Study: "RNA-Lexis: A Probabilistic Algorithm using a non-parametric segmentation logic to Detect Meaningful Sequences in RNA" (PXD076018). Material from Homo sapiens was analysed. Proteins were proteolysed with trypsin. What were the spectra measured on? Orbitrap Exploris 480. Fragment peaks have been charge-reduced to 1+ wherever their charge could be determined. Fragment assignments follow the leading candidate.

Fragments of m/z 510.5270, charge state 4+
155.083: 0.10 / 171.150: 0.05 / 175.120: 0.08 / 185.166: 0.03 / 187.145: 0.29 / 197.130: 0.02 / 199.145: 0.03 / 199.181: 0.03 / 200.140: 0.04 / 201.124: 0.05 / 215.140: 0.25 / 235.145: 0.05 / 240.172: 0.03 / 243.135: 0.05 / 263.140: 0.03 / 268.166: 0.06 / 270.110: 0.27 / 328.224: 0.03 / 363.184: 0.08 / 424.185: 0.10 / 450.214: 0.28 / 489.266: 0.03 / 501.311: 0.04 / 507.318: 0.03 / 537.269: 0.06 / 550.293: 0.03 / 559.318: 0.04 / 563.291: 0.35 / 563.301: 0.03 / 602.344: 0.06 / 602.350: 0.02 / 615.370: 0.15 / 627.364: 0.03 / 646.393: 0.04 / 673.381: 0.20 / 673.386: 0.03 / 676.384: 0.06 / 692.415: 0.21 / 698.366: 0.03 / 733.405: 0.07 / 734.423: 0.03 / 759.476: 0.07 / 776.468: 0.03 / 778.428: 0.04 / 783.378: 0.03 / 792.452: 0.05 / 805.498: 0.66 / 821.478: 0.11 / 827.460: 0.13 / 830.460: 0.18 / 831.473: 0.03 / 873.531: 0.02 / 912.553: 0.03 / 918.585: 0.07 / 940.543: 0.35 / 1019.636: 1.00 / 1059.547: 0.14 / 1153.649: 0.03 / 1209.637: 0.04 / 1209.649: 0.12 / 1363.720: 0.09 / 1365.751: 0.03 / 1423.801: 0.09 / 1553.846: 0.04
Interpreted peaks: 175.12 (y1 +R); 363.18 (y3 +GM); 450.21 (y4 +S); 563.30 (y5 +I); 676.38 (y6 +I); 733.41 (y7 +G); 830.46 (y8 +P); 602.34 (b5); 673.38 (b6 +A); 827.46 (b8 +PG); 940.54 (b9 +L); 1209.64 (b12 +PGD); 1363.72 (b14 +PG); 912.55 (a9); 268.17 (PGL internal); 270.11 (PGD internal); 424.19 (PGDPG internal); 537.27 (PGLPGD internal)
Best match: THIHLAPGLPGDPGIISGMR
Estimated confidence: 0.99
Competing matches: -
PTMs: none
Formula: C90H147N27O25S
Calculated monoisotopic mass: 2038.0782 Da
Matched intensity: 32%
Backbone bonds with an ion: 11 of 19
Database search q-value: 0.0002
Source protein: tRNA 2'-phosphotransferase 1 (TRPT1, Q86TN4)
Position in protein: 151-170
Taxon: Homo sapiens
Neutral mass: 2038.079 Da
Stretches of unproven order: T1-L5, P7-G8, P10-D12, G18-M19